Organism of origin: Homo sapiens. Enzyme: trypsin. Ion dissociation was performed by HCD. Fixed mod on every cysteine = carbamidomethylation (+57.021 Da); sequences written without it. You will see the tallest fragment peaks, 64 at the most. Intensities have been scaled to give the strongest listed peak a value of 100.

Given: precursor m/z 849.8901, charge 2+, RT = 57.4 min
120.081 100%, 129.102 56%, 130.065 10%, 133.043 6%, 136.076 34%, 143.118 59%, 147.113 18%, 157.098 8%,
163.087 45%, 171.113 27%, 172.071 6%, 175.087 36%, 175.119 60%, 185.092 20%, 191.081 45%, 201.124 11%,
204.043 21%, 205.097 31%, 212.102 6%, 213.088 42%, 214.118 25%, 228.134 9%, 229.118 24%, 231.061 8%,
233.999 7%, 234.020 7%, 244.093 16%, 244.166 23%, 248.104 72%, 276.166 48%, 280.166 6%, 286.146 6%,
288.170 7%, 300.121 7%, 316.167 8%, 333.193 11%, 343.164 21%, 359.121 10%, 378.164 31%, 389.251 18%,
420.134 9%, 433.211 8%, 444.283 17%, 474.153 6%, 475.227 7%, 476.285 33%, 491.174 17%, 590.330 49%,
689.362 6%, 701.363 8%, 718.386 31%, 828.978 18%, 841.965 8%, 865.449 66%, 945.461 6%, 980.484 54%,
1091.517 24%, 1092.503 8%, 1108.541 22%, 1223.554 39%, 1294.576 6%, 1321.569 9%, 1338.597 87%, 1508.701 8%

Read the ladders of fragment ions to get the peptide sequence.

For the precursor at m/z 849.8901 in charge state 2+, the neutral mass is 1697.766 Da.

y ladder as read from the C-terminus, with water plus a proton (19.018) as the base:
y1 175.119: +156.101 = R
y2 276.166: +101.047 = T
y3 389.251: +113.085 = L/I
y4 476.285: +87.034 = S
y5 590.330: +114.045 = N
y6 718.386: +128.056 = Q
y7 865.449: +147.063 = F
y8 980.484: +115.035 = D
y9 1108.541: +128.057 = Q
y10 1223.554: +115.013 = D
y11 1338.597: +115.043 = D
y13 1508.701: +170.104 = possibly A + V, or G + L/I
MH+ - last y ion: 190.07 = F with the terminal +43.01

Stepping through the b ions from the N-terminus, beginning from a proton (1.007):
b1 191.081: +190.074 = F with the terminal +43.01
b2 248.104: +57.023 = G

From b 248.104, y 1338.597 and the neutral mass: 113.08 = L/I

Matched peptide: [Carbamyl]-FGIDDQDFQNSLTR. Calculated mass: 1697.765 Da. These steps cannot tell L from I.

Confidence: high, 99%
Peak annotations: y1 at 175.119; y2 at 276.166; y3 at 389.251; y4 at 476.285; y5 at 590.330; y6 at 718.386; y7 at 865.449; y8 at 980.484; y9 at 1108.541; y10 at 1223.554; y11 at 1338.597; y13 at 1508.701; b1 at 191.081; b2 at 248.104; y6-NH3 at 701.363; y9-NH3 at 1091.517; y11-NH3 at 1321.569; a1 at 163.087; a3 at 333.193; internal-GI-CO at 143.118; internal-GI at 171.113; internal-SL at 201.124; internal-ID at 229.118; internal-DD at 231.061; internal-DQ at 244.093; internal-DDQ at 359.121; imm(F) at 120.081